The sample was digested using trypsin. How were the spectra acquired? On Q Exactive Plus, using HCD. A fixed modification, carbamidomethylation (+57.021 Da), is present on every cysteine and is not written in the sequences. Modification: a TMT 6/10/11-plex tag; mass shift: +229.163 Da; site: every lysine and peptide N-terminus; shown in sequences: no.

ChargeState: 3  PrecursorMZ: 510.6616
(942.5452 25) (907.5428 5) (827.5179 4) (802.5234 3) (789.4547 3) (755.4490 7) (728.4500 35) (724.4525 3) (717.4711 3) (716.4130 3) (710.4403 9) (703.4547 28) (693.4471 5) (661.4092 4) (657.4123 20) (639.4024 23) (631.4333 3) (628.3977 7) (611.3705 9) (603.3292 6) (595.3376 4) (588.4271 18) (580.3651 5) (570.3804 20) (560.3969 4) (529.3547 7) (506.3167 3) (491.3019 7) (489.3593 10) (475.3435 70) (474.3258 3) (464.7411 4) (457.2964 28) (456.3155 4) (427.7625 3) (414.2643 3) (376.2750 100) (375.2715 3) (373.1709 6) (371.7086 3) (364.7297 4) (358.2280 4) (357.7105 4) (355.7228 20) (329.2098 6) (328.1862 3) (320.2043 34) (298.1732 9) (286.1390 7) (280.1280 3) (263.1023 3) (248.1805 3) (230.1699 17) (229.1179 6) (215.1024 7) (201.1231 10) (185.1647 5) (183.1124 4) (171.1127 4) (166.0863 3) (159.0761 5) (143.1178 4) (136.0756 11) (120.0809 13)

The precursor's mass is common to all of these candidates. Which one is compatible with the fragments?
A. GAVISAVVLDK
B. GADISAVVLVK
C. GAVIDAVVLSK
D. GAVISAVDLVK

The peptide is GAVISAVDLVK (D).

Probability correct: 99%
Explained peaks: 376.2750 [y1]; 475.3435 [y2]; 588.4271 [y3]; 703.4547 [y4]; 802.5234 [y5]; 358.2280 [b2]; 457.2964 [b3]; 570.3804 [b4]; 657.4123 [b5]; 728.4500 [b6]; 827.5179 [b7]; 942.5452 [b8]; 639.4024 [b5-H2O]; 710.4403 [b6-H2O]; 143.1178 [AV-CO internal]; 159.0761 [SA internal]; 171.1127 [AV internal]; 183.1124 [IS-H2O internal]; 201.1231 [IS internal]; 215.1024 [VD internal]; 229.1179 [DL internal]; 286.1390 [AVD internal]; 328.1862 [VDL internal]; 373.1709 [SAVD internal]; 230.1699 [intact tag]